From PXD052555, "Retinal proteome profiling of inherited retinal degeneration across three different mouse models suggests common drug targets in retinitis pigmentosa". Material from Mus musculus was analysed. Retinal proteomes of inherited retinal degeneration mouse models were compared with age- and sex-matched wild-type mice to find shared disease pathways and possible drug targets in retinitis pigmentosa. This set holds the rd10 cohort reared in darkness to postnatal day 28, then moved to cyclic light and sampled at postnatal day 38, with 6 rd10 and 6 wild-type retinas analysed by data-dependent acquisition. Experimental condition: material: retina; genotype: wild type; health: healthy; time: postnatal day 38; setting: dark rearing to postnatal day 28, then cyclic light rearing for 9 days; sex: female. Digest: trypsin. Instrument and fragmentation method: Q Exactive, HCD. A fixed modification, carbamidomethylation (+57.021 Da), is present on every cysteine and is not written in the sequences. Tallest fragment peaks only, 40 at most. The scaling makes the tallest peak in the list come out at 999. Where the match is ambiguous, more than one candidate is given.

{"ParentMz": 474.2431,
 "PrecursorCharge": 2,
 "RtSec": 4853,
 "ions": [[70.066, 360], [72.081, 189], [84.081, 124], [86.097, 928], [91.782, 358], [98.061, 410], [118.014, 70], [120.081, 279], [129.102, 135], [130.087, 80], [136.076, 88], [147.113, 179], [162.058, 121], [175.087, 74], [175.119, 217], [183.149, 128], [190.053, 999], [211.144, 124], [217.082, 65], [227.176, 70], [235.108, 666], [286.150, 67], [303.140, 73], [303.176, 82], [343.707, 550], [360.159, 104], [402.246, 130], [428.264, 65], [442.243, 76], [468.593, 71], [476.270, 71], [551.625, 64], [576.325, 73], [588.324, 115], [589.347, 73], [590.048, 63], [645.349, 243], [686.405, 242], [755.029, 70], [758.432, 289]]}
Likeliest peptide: (ac)-M(ox)LGWVQR - confident
Modifications: acetylation on the N-terminus and oxidation on M1
Error: +2.3 ppm
Intensity explained: 44%
Cleavages seen: 6 of 6
Protein's organism: Mus musculus
Order not fixed by the main ion series: none
Assigned peaks: 72.08 is Imm-V, 86.10 is Imm-L/I, 162.06 is a1, 175.12 is y1, 190.05 is b1, 286.15 is y2-NH3, 303.14 is b2, 303.18 is y2, 360.16 is b3, 402.25 is y3, 442.24 is precursor-CH4SO++, 588.32 is y4, 645.35 is y5, 758.43 is y6